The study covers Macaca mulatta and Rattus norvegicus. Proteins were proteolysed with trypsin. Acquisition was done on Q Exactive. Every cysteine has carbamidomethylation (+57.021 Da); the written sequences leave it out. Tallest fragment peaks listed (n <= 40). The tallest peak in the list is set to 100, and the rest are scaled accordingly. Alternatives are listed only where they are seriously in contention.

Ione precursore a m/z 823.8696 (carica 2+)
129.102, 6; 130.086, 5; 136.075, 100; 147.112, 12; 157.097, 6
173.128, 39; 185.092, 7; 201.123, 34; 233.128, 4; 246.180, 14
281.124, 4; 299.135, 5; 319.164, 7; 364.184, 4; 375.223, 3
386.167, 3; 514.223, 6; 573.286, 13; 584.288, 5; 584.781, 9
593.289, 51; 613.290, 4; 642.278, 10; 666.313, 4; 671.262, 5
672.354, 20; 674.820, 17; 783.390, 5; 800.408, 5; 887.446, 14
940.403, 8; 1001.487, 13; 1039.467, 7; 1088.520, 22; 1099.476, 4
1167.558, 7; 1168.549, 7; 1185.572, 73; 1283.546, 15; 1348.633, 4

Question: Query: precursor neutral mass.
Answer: The neutral mass is 1645.725 Da, from (m/z − 1.00728) × 2.

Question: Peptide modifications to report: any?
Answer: Yes, specifically phosphorylation on S10.

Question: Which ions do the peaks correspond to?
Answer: 136.075 Imm-Y, 1185.572 y11-H3PO4, 593.289 y11-H3PO4^2+, 173.128 a2, 201.123 b2, 1088.520 y10-H3PO4, 672.354 y6-H3PO4, 674.820 y12-H3PO4^2+, 1283.546 y11, 246.180 y2, 887.446 y8-H3PO4, 1001.487 y9-H3PO4, 573.286 y5-H3PO4, 147.112 y1, 642.278 y11^2+, 185.092 int. PS, 157.097 int. PS-CO, 514.223 int. PSNSQ, 129.102 y1-H2O, 299.135 int. PSN, 671.262 y5, 800.408 y7-H3PO4, 130.086 y1-NH3, 364.184 b3, 613.290 int. PSNSQV, 1348.633 y12-H3PO4, 281.124 int. PSN-H2O, 375.223 y3, 386.167 int. PSNS

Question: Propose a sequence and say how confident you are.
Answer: SLYPSNSQVS(+79.97)EEVK (prob. 0.99)